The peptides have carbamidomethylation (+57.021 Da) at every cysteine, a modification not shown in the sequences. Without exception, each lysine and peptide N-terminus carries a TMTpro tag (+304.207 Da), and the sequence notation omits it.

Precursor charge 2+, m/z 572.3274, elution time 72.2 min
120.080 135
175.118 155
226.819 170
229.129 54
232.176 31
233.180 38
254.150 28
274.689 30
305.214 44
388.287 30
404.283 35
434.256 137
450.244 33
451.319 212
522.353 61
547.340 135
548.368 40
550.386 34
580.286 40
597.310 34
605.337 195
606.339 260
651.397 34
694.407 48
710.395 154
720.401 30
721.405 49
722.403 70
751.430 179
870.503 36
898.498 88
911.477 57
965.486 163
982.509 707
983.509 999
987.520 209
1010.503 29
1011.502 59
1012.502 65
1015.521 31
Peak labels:
- y1+, 175.118
- y4+, 450.244
- y5+, 597.310
- y6+, 710.395
- b1+, 434.256
- b2+, 547.340
- b3+, 694.407
- b4+, 751.430
- b5+, 898.498
- y2-NH3+, 229.129
- y5-NH3+, 580.286
- a5+, 870.503
- Imm-F, 120.080
- whole tag, 305.214
Best candidate: EIFGFAR
Match probability: 0.99
Next best: -
Modified residues: only the fixed ones
Chemical formula: C48[13C]7H83N11[15N]2O13
Matched intensity: 26%
Bond coverage: 6 of 6
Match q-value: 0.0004
Neutral mass: 1142.640 Da
Stretches of unproven order: none

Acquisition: Peptides were produced with trypsin as the protease. Instrument = Orbitrap Fusion Lumos.